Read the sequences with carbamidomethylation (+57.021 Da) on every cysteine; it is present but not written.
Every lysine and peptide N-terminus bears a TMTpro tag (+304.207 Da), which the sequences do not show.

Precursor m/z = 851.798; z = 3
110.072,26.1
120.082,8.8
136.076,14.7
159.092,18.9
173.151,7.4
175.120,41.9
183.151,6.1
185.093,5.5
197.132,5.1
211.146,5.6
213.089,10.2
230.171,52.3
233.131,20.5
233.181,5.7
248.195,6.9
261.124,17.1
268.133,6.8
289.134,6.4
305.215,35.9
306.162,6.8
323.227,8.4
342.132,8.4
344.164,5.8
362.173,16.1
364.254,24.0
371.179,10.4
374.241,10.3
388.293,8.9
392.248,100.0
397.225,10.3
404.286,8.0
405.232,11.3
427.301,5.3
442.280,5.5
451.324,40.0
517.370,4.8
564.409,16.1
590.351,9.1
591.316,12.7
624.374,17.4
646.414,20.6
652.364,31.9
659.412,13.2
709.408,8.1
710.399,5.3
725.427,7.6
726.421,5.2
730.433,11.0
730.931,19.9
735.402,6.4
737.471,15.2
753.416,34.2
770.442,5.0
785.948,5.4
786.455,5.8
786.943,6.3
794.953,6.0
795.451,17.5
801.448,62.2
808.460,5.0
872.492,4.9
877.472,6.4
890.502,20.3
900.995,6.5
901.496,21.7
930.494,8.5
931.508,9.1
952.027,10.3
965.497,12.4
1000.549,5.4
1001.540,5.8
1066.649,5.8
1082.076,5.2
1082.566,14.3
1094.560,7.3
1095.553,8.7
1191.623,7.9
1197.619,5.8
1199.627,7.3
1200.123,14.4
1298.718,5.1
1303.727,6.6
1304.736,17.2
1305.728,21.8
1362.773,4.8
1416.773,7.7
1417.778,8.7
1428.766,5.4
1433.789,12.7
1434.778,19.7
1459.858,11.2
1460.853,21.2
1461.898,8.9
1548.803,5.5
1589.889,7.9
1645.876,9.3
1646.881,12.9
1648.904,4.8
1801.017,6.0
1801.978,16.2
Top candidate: SPYTPDEPKEPIWVMR
ID confidence: firm
Backbone bonds with an ion: 12 of 15; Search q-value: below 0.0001; Protein: Amyloid-beta A4 precursor protein-binding family A member 1 (Apba1, B2RUJ5); Location: 372-387; Measured neutral mass: 2552.372 Da; Order not fixed by the main ion series: P2-Y3, P5-D6, P11-I12
Marked peaks: [(136.076, "imm(Y)"), (159.092, "imm(W)"), (175.120, "y1"), (289.134, "y2-NH3"), (305.215, "cleaved tag"), (306.162, "y2"), (342.132, "int PDE"), (344.164, "int PYT-H2O"), (362.173, "int PYT"), (364.254, "a1"), (392.248, "b1"), (397.225, "int PIW"), (405.232, "y3"), (591.316, "y4"), (624.374, "a3"), (652.364, "b3"), (659.412, "int EPK"), (730.433, "y9²⁺"), (735.402, "b4-H2O"), (753.416, "b4"), (785.948, "y10-H2O²⁺"), (786.455, "y10-H2O²⁺ iso1"), (794.953, "y10²⁺"), (801.448, "y6"), (900.995, "y12²⁺"), (930.494, "y7"), (965.497, "b6"), (1094.560, "b7"), (1362.773, "y8"), (1459.858, "y9")]

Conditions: Taxonomy: Mus musculus. Proteins were proteolysed with trypsin. Acquired on Orbitrap Fusion Lumos.